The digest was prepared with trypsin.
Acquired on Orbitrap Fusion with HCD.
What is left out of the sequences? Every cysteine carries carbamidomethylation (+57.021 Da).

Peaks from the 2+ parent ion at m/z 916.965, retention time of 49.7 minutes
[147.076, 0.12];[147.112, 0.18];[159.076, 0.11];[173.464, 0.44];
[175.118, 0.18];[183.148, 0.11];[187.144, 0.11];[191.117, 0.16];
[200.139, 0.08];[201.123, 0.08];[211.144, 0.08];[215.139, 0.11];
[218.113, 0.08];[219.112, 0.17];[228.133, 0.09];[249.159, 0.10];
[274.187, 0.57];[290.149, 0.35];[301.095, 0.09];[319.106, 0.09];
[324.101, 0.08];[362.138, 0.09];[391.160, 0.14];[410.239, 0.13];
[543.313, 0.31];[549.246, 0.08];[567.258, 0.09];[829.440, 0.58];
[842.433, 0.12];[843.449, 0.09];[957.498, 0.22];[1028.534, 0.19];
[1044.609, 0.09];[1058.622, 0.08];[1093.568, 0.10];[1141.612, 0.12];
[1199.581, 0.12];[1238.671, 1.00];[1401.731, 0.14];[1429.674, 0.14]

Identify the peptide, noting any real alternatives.
1. IGTCYPLAQPETIDVR, probability 99%

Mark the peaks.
{"internal GT": 159.08, "y1": 175.12, "internal PL-CO": 183.15, "internal TI-CO": 187.14, "internal PL": 211.14, "internal TI": 215.14, "y2": 274.19, "internal GTC-H2O": 301.10, "internal GTC": 319.11, "internal CY": 324.10, "internal PLAQ": 410.24, "y7": 829.44, "y8": 957.50, "y9": 1028.53, "y10": 1141.61, "y11": 1238.67, "y12": 1401.73}

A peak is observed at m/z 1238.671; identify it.
Ion: y11. m/z: 1238.671. Corresponds to the last 11 residues (PLAQPETIDVR), charge 1+.

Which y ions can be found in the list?
y1, y2, y7, y8, y9, y10, y11 and y12.

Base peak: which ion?
Peak m/z 1238.671 -> y11: the last 11 residues (PLAQPETIDVR), charge 1+.